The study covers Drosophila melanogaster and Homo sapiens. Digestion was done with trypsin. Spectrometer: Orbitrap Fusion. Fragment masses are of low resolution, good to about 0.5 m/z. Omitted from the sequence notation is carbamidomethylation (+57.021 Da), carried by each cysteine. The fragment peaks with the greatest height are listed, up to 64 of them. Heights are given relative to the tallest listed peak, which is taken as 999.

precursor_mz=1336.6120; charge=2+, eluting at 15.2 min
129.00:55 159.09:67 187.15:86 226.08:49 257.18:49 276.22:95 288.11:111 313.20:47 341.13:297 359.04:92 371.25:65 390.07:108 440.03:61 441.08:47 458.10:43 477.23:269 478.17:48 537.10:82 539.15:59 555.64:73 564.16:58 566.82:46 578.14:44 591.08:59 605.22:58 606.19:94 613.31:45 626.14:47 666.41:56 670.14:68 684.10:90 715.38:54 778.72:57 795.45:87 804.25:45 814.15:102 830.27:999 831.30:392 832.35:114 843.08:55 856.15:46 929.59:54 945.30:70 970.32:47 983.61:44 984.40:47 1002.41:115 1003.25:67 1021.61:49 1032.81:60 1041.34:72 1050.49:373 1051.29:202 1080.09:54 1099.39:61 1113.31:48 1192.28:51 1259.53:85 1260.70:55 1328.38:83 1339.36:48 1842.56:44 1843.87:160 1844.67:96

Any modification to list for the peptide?
No.

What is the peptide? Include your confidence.
1. SVTAVDGNEQLYHQQGDPQQSNEK (confidence 0.99)

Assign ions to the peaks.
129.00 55 y1-H2O
159.09 67 a2
187.15 86 b2
226.08 49 ?
257.18 49 ?
276.22 95 y2
288.11 111 b3
313.20 47 ?
341.13 297 b4-H2O
359.04 92 b4
371.25 65 ?
390.07 108 y3
440.03 61 b5-H2O
441.08 47 ?
458.10 43 b5
477.23 269 y4
478.17 48 y4 isotope
537.10 82 ?
539.15 59 ?
555.64 73 ?
564.16 58 ?
566.82 46 ?
578.14 44 ?
591.08 59 ?
605.22 58 y5
606.19 94 ?
613.31 45 ?
626.14 47 ?
666.41 56 ?
670.14 68 ?
684.10 90 ?
715.38 54 y6-H2O
778.72 57 ?
795.45 87 ?
804.25 45 ?
814.15 102 ?
830.27 999 y7
831.30 392 y7 isotope
832.35 114 ?
843.08 55 ?
856.15 46 ?
929.59 54 ?
945.30 70 y8
970.32 47 ?
983.61 44 ?
984.40 47 ?
1002.41 115 y9
1003.25 67 y9 isotope
1021.61 49 ?
1032.81 60 ?
1041.34 72 ?
1050.49 373 y18(2+)
1051.29 202 ?
1080.09 54 ?
1099.39 61 ?
1113.31 48 y10-NH3
1192.28 51 ?
1259.53 85 b12-H2O
1260.70 55 b12-H2O isotope
1328.38 83 p-NH3(2+)
1339.36 48 ?
1842.56 44 ?
1843.87 160 ?
1844.67 96 ?

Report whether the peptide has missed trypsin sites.
None present.

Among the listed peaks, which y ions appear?
y2, y3, y4, y5, y7, y8, y9 and y18.

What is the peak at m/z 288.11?
At m/z 288.11 the ion is b3, which denotes the first 3 residues (SVT), charge 1+.

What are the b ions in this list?
b2, b3, b4 and b5.